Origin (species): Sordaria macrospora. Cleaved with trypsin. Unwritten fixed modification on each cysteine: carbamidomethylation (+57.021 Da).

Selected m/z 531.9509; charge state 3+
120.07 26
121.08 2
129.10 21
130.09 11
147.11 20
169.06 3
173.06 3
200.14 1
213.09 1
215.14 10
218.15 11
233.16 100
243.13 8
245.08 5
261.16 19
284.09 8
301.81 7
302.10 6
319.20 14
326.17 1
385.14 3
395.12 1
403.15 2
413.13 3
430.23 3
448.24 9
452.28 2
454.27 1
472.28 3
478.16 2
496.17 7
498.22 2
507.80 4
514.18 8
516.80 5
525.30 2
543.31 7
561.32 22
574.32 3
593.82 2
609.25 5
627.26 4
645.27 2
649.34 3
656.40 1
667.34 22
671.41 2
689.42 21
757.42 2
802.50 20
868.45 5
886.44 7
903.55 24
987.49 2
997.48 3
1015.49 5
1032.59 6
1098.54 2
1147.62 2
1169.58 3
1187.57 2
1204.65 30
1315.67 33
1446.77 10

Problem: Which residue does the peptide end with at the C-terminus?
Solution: Lysine, i.e. K.

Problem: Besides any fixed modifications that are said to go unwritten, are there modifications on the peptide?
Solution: None to report.

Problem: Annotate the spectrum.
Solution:
147.11	y1 +K
218.15	y2 +A
319.20	y3 +T
448.24	y4 +E
561.32	y5 +L
689.42	y6 +K
802.50	y7 +L
903.55	y8 +T
452.28	y8^2
1032.59	y9 +E
516.80	y9^2
1147.62	y10 +D
574.32	y10^2
1204.65	y11 +G
667.34	y12^2 +E
1446.77	y13 +L
261.16	b2 +FL
129.10	y1-H2O
130.09	y1-NH3
200.14	y2-H2O
430.23	y4-H2O
543.31	y5-H2O
671.41	y6-H2O
507.80	y9-H2O^2
593.82	y11-H2O^2
1315.67	y12-H2O
233.16	a2
173.06	internal-GD
215.14	internal-TL
243.13	internal-LE
245.08	internal-DE
284.09	internal-EGD-H2O
302.10	internal-EGD
403.15	internal-GDET
472.28	internal-ETLK

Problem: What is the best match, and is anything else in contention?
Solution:
1. FLEGDETLKLETAK, 99%

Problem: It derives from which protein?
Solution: Fe2OG dioxygenase domain-containing protein (SMACR_02180, A0A8S8ZYS7), residues 21 to 34.

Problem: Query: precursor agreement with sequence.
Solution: The error is +0.7 ppm, given a calculated m/z of 531.9505.

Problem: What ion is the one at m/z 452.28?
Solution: That's y8^2 at m/z 452.28, in other words the last 8 residues (TLKLETAK), charge 2+.